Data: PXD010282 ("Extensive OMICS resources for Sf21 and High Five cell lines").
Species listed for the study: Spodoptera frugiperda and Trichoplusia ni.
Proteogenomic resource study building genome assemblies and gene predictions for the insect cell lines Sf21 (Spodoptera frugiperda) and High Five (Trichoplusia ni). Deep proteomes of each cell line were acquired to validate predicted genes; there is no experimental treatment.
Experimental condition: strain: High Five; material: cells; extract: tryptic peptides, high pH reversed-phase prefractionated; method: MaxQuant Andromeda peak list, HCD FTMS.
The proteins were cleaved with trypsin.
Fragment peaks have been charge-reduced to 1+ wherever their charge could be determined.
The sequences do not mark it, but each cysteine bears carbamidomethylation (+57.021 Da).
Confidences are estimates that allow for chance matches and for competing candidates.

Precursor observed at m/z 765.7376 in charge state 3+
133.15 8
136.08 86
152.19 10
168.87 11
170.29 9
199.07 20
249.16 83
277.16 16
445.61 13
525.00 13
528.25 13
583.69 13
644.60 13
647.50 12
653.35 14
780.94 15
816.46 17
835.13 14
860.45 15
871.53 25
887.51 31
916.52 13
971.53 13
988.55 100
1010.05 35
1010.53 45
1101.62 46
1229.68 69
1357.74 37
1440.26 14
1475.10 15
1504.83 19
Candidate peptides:
* LYSGEQLFQQLTAEAEALRK (prob. 0.90)
PTMs: none; Bond coverage: 8 of 19; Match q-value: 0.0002
Identified fragments: y9+ (988.55) | imm Y (136.08) | a2+ (249.16) | y11+ (1229.68) | y10+ (1101.62) | y12+ (1357.74) | y8+ (887.51) | y13+ (1504.83) | y7+ (816.46) | b2+ (277.16) | y9-NH3+ (971.53)